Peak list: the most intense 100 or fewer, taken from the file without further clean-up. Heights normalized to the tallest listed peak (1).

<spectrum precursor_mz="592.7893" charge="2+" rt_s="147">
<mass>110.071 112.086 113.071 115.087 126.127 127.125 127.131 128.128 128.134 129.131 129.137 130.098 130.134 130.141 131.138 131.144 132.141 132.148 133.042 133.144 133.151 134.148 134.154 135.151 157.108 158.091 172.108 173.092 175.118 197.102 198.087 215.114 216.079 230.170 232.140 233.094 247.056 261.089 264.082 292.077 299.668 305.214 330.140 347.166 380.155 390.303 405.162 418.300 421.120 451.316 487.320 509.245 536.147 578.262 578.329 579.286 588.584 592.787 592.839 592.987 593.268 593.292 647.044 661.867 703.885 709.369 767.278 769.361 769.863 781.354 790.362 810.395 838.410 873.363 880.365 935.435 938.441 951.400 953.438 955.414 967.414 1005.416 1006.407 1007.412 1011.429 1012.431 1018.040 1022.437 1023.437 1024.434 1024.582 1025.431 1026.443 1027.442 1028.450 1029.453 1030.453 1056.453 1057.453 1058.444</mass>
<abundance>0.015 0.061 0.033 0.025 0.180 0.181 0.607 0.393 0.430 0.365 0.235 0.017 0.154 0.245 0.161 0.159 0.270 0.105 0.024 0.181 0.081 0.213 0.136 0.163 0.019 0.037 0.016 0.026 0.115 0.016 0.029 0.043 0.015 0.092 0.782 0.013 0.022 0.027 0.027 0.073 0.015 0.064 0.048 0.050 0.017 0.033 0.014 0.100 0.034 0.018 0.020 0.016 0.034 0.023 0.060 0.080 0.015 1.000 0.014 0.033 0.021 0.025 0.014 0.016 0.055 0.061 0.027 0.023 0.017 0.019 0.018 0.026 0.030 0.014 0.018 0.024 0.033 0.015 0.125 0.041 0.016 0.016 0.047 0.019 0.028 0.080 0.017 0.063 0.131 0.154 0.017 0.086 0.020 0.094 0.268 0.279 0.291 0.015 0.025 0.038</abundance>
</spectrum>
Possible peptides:
1. [TMTpro]-IC[Carbamidomethyl]MEDGR, 0.99
Calculated monoisotopic mass: 1183.5650 Da
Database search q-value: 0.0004
Species: Homo sapiens
Explained peaks: 592.787 p++ | 232.140 y2 | 127.131 reporter ion | 128.134 reporter ion | 128.128 reporter ion | 129.131 reporter ion | 132.141 reporter ion | 130.141 reporter ion | 129.137 reporter ion | 134.148 reporter ion | 133.144 reporter ion | 127.125 reporter ion | 126.127 reporter ion | 135.151 reporter ion | 131.138 reporter ion | 131.144 reporter ion | 130.134 reporter ion | 134.154 reporter ion | 953.438 b5 | 175.118 y1 | 132.148 reporter ion | 418.300 b1 | 133.151 reporter ion | 305.214 tag ion | 709.369 b3 | 112.086 imm(R-NH3) | 578.329 b2 | 347.166 y3 | 330.140 y3-NH3 | 215.114 y2-NH3 | 158.091 y1-NH3 | 421.120 internal C[Carbamidomethyl]ME | 536.147 internal C[Carbamidomethyl]MED | 390.303 a1 | 838.410 b4 | 767.278 y6 | 133.042 imm(C(cam)) | 935.435 b5-H2O | 157.108 y1-H2O

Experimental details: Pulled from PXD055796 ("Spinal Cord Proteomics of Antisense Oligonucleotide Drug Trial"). In terms of species, the sample is from Homo sapiens. Sample details: run type: fraction series; material: spinal cord tissue; extract: high-pH reversed-phase peptide fraction; fraction: 57. Digestion of the proteins employed trypsin. Fragmentation was carried out by HCD, with Orbitrap Astral as the instrument.